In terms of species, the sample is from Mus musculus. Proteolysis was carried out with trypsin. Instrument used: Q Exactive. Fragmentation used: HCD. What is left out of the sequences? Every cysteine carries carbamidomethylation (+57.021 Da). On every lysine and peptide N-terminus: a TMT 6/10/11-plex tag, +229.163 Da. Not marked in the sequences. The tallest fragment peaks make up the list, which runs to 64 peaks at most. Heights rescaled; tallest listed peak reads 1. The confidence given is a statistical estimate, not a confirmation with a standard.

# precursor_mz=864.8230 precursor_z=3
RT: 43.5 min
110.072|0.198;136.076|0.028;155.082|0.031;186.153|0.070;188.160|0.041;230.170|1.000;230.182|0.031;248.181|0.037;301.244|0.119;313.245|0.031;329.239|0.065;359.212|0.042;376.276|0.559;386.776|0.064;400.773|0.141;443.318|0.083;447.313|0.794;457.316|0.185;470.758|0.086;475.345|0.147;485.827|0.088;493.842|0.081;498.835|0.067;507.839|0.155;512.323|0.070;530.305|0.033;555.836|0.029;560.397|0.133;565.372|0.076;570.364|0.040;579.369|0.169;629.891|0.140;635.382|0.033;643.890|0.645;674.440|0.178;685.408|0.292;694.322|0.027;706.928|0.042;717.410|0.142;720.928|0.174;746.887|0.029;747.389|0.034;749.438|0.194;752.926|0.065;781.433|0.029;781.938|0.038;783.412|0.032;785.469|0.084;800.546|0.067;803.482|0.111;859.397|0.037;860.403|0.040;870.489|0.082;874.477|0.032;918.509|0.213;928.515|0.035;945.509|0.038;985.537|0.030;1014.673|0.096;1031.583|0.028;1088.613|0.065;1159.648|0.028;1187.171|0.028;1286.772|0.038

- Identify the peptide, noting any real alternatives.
  1. VKNLTE[Methyl]EM[Oxidation]AGLDENIAK (85%)
2. VKNLTEE[Methyl]M[Oxidation]AGLDENIAK (5%)
The doubt is over which residue is modified.

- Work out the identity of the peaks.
  230.170 [cleaved tag], 301.244 [a1], 329.239 [b1], 376.276 [y1], 400.773 [b3 2+], 447.313 [y2], 457.316 [b4 2+], 498.835 [b5-H2O 2+], 507.839 [b5 2+], 560.397 [y3], 570.364 [b6-H2O 2+], 579.369 [b6 2+], 635.382 [b7-NH3 2+], 643.890 [b7 2+], 674.440 [y4], 717.410 [b8 2+], 752.926 [b9 2+], 781.433 [b10 2+], 781.938 [b10 2+ iso1], 785.469 [y5-H2O], 800.546 [b3], 803.482 [y5], 918.509 [y6], 1014.673 [b5], 1088.613 [y8], 1159.648 [y9], 1286.772 [b7]

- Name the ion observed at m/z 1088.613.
  m/z 1088.613, ion y8, the last 8 residues (GLDENIAK), charge 1+.

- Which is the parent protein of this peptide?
  Myosin-4 (Myh4, Q5SX39), residues 979 to 995; it is shared, with other genes numbering 1.